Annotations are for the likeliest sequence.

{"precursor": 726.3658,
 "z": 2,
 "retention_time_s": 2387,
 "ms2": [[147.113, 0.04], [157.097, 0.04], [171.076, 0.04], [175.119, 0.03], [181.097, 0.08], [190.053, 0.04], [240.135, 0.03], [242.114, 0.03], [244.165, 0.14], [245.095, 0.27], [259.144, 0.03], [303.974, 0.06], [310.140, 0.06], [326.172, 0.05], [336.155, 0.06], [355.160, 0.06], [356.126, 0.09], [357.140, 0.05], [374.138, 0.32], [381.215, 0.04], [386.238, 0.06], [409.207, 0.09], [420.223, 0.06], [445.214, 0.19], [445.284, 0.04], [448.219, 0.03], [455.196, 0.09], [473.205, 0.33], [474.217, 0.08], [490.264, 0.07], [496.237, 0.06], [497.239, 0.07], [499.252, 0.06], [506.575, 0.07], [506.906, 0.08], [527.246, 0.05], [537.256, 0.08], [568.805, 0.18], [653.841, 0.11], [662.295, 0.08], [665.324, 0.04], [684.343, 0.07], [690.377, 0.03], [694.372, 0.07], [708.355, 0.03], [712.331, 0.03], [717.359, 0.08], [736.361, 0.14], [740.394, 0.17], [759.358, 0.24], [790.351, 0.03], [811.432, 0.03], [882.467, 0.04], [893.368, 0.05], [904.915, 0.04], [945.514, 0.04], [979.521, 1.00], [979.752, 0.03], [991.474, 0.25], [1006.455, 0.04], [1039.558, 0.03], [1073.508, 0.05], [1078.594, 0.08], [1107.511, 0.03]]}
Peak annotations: 979.521 [y11+], 473.205 [b4+], 374.138 [b3+], 245.095 [b2+], 445.214 [a4+], 740.394 [y8+], 244.165 [y2+], 455.196 [b4-H2O+], 409.207 [b4-CH4SO+], 356.126 [b3-H2O+], 181.097 [b2-CH4SO+], 1078.594 [y12+], 717.359 [prec-H2O++], 490.264 [y11++], 684.343 [a7+], 497.239 [int PAADAA], 310.140 [b3-CH4SO+], 386.238 [y4+], 355.160 [int PAAD], 326.172 [int PEV], 882.467 [y10+], 147.113 [y1+], 811.432 [y9+], 712.331 [b7+], 240.135 [int PAA]
Peptide: M[Oxidation]PEVPAAPAADAAPK
Certainty: high, 99%
Could also be: none
PTMs: oxidation on M1 | Molecular formula: C63H102N16O21S | Theoretical neutral mass: 1450.7126 Da | Error: +3.1 ppm | Matched intensity: 59% | Backbone bonds with an ion: 9 of 14 | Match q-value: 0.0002 | Protein match: Septin 9 (SEPTIN9, A0A3Q1MB56) | Organism: Bos taurus | Order taken from the database: M1-P2, P8-D11

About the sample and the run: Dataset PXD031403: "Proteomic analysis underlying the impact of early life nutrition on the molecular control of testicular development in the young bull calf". Organism of origin: Bos taurus. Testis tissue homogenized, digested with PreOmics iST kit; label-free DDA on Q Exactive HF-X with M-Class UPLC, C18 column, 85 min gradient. Recorded for this sample: material: testes parenchyma. The proteins were cleaved with trypsin. These are HCD spectra.